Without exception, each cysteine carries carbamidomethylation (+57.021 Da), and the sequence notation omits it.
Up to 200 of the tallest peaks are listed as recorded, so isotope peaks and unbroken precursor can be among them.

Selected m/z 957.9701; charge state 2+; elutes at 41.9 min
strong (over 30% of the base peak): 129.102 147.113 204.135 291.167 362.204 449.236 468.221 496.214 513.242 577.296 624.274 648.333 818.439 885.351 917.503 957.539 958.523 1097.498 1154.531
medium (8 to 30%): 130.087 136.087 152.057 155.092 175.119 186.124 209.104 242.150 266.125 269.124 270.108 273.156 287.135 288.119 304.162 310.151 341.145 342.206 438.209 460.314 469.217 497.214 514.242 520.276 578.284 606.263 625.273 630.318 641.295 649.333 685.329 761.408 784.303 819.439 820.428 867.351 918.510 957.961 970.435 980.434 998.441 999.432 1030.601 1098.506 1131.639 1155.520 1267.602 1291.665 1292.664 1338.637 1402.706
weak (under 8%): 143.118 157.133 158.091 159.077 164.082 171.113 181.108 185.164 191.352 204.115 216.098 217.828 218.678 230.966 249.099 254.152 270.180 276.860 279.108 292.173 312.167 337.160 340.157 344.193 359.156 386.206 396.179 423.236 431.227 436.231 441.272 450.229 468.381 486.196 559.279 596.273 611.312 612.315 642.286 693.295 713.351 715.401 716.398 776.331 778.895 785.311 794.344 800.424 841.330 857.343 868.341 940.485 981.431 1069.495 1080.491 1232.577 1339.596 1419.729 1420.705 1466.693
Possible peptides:
1. ADTAHQCTIVGIAGASASGK | 99%
Mods: only the fixed ones
Theoretical neutral mass: 1913.9265 Da
Precursor error: -0.5 ppm
Matched intensity: 70%
Cleavages seen: 17 of 19
Species: Proteus mirabilis
Stretches of unproven order: A1-T3
Annotation: 129.10 is y1-H2O, 130.09 is y1-NH3, 143.12 is GI-CO internal, 147.11 is y1, 159.08 is a2, 171.11 is GI internal, 181.11 is AH-CO internal, 186.12 is y2-H2O, 204.14 is y2, 209.10 is AH internal, 216.10 is GAS internal, 242.15 is GIA internal, 266.13 is HQ internal, 270.11 is b3-H2O, 270.18 is IVG internal, 273.16 is y3-H2O, 287.14 is AGAS internal, 288.12 is b3, 291.17 is y3, 292.17 is y3 M+1, 310.15 is TAH internal, 337.16 is AHQ internal, 341.15 is b4-H2O, 344.19 is y4-H2O, 359.16 is b4, 362.20 is y4, 431.23 is y5-H2O, 438.21 is TAHQ internal, 449.24 is y5, 468.22 is a5, 496.21 is b5, 497.21 is b5 M+1, 520.28 is y6, 559.28 is y7-H2O, 577.30 is y7, 606.26 is b6-H2O, 624.27 is b6, 625.27 is b6 M+1, 630.32 is y8-H2O, 648.33 is y8, 649.33 is y8 M+1, 761.41 is y9, 778.90 is y16^2, 784.30 is b7, 785.31 is b7 M+1, 800.42 is y10-H2O, 818.44 is y10, 819.44 is y10 M+1, 867.35 is b8-H2O, 885.35 is b8, 917.50 is y11, 918.51 is y11 M+1, 980.43 is b9-H2O, 981.43 is b9-H2O M+1, 998.44 is b9, 1030.60 is y12, 1080.49 is b10-NH3, 1097.50 is b10, 1098.51 is b10 M+1, 1131.64 is y13, 1154.53 is b11, 1267.60 is b12, 1291.67 is y14, 1292.66 is y14 M+1, 1338.64 is b13, 1402.71 is y15-NH3, 1419.73 is y15, 1466.69 is b15

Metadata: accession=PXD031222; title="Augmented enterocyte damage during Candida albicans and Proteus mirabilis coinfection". Species in the dataset: Candida albicans and Proteus mirabilis HI4320. The protein sample was treated with trypsin for digestion. The instrument was Q Exactive HF.